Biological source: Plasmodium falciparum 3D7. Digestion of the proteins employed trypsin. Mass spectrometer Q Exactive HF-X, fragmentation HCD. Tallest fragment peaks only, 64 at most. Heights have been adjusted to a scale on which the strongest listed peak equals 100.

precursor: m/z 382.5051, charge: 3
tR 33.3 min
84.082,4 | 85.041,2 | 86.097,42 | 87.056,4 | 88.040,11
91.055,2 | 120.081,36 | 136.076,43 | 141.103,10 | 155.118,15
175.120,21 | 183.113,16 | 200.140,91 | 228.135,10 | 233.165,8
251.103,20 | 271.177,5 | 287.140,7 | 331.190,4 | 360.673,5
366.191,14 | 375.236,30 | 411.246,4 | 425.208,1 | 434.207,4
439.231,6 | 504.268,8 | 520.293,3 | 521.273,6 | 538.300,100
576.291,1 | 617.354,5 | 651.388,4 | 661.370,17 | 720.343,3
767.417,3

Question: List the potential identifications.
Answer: DYFGSHTYR
Estimated probability: 99%

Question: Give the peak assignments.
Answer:
* 136.076 = Y immonium
* 120.081 = F immonium
* 175.120 = y1
* 251.103 = a2
* 88.040 = a1
* 439.231 = y3
* 360.673 = y6++
* 434.207 = y7++
* 720.343 = y6
* 576.291 = y4
* 425.208 = y7-H2O++

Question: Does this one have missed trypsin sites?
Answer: The peptide contains none.

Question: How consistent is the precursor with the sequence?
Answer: The m/z should be 382.5052 in theory, so the error is -0.3 ppm.